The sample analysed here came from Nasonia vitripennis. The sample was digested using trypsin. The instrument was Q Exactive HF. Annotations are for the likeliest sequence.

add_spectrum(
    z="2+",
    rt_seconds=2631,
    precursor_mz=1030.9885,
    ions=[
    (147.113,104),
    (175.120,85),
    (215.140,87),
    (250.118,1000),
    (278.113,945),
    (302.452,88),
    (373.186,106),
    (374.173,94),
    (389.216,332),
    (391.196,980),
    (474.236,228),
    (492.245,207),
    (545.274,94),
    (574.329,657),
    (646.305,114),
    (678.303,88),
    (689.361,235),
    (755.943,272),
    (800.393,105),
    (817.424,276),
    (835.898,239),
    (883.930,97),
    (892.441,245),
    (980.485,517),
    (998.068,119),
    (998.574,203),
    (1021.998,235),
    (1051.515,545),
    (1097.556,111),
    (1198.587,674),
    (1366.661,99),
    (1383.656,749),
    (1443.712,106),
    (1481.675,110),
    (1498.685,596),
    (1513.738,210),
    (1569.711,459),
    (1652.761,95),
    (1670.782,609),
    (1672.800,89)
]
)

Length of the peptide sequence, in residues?
Residue count: 19.

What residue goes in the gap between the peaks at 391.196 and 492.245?
It works out to 101.049, which fits threonine (T) (residue mass 101.048).

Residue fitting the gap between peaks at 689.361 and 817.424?
The spacing of 128.063 matches glutamine (Q), whose residue mass is 128.059.

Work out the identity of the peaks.
147.11: y1; 215.14: int(LT); 250.12: a2; 278.11: b2; 373.19: b3-H2O; 374.17: b3-NH3; 389.22: y4; 391.20: b3; 474.24: b4-H2O; 492.25: b4; 545.27: b5-H2O; 574.33: y6; 678.30: b6; 689.36: y7; 800.39: y8-NH3; 817.42: y8; 835.90: y16++; 883.93: y17-NH3++; 892.44: y17++; 980.49: y9; 1022.00: prec-H2O++; 1051.52: y10; 1198.59: y11; 1366.66: y13-NH3; 1383.66: y13; 1481.68: y14-NH3; 1498.69: y14; 1569.71: y15; 1652.76: y16-H2O; 1670.78: y16

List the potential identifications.
1. NYLTADGQFAYQN(deam)GKGNAK: 0.99

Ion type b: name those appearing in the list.
b2, b3, b4 and b6.

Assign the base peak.
Ion a2 is the peak at m/z 250.118: the first 2 residues (NY), charge 1+, minus CO.